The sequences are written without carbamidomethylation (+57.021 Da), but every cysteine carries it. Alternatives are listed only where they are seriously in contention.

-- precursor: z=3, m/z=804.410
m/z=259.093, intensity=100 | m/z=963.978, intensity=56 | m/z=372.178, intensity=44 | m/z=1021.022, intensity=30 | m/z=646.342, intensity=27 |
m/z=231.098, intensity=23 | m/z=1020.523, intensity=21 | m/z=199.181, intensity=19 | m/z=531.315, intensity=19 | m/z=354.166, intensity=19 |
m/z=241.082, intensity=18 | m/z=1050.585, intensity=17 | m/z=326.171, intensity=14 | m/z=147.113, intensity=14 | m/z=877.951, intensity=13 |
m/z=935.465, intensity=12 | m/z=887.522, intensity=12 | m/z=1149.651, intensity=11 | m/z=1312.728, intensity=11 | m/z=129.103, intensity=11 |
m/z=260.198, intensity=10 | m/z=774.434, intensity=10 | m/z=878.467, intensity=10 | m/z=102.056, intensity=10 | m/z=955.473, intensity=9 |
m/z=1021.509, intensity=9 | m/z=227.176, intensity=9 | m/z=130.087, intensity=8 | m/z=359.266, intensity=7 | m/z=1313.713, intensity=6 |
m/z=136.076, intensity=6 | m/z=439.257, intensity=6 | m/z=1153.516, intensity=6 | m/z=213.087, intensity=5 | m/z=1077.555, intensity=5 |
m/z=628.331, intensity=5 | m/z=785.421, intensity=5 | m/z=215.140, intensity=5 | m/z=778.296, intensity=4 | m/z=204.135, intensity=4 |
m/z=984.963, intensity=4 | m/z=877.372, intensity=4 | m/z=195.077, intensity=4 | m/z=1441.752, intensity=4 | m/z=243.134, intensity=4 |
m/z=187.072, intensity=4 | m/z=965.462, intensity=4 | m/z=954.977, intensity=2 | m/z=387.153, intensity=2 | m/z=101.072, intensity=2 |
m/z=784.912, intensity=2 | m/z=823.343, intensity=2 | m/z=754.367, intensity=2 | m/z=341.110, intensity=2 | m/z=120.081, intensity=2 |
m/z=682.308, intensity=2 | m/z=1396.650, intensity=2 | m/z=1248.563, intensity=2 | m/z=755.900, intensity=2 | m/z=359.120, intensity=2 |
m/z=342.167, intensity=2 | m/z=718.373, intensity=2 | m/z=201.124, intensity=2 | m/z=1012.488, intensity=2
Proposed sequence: EEIIGN[Deamidated]GEQQYVYLKDGDVIK (0.95)
Chemical formula: C107H167N25O38 | Calculated monoisotopic mass: 2410.1904 Da | Explained intensity: 83%
Interpreted peaks:
m/z=259.093, intensity=100, id=b2 | m/z=963.978, intensity=56, id=y17 2+ | m/z=372.178, intensity=44, id=b3 | m/z=1021.022, intensity=30, id=y18 2+ iso1 | m/z=646.342, intensity=27, id=y6 |
m/z=231.098, intensity=23, id=a2 | m/z=1020.523, intensity=21, id=y18 2+ | m/z=199.181, intensity=19, id=internal-II-CO | m/z=531.315, intensity=19, id=y5 | m/z=354.166, intensity=19, id=b3-H2O |
m/z=241.082, intensity=18, id=b2-H2O | m/z=1050.585, intensity=17, id=y9 | m/z=326.171, intensity=14, id=none | m/z=147.113, intensity=14, id=y1 | m/z=877.951, intensity=13, id=y15 2+ |
m/z=935.465, intensity=12, id=y16 2+ | m/z=887.522, intensity=12, id=y8 | m/z=1149.651, intensity=11, id=y10 | m/z=1312.728, intensity=11, id=y11 | m/z=129.103, intensity=11, id=y1-H2O |
m/z=260.198, intensity=10, id=y2 | m/z=774.434, intensity=10, id=y7 | m/z=878.467, intensity=10, id=none | m/z=102.056, intensity=10, id=a1 | m/z=955.473, intensity=9, id=y17-NH3 2+ |
m/z=1021.509, intensity=9, id=none | m/z=227.176, intensity=9, id=internal-II | m/z=130.087, intensity=8, id=y1-NH3 | m/z=359.266, intensity=7, id=y3 | m/z=1313.713, intensity=6, id=none |
m/z=136.076, intensity=6, id=imm Y | m/z=439.257, intensity=6, id=none | m/z=1153.516, intensity=6, id=none | m/z=213.087, intensity=5, id=none | m/z=1077.555, intensity=5, id=none |
m/z=628.331, intensity=5, id=y6-H2O | m/z=785.421, intensity=5, id=none | m/z=215.140, intensity=5, id=internal-EI-CO | m/z=778.296, intensity=4, id=none | m/z=204.135, intensity=4, id=none |
m/z=984.963, intensity=4, id=none | m/z=877.372, intensity=4, id=none | m/z=195.077, intensity=4, id=none | m/z=1441.752, intensity=4, id=none | m/z=243.134, intensity=4, id=internal-EI |
m/z=187.072, intensity=4, id=internal-GE | m/z=965.462, intensity=4, id=none | m/z=954.977, intensity=2, id=y17-H2O 2+ | m/z=387.153, intensity=2, id=internal-DGDV | m/z=101.072, intensity=2, id=imm Q |
m/z=784.912, intensity=2, id=none | m/z=823.343, intensity=2, id=none | m/z=754.367, intensity=2, id=none | m/z=341.110, intensity=2, id=none | m/z=120.081, intensity=2, id=none |
m/z=682.308, intensity=2, id=none | m/z=1396.650, intensity=2, id=none | m/z=1248.563, intensity=2, id=none | m/z=755.900, intensity=2, id=none | m/z=359.120, intensity=2, id=internal-GN[Deamidated]GE |
m/z=342.167, intensity=2, id=none | m/z=718.373, intensity=2, id=y19 3+ | m/z=201.124, intensity=2, id=none | m/z=1012.488, intensity=2, id=none

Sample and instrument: The material is from Homo sapiens. Experimental condition: material: cell line. The protein sample was treated with trypsin for digestion. How were the ions fragmented? By HCD.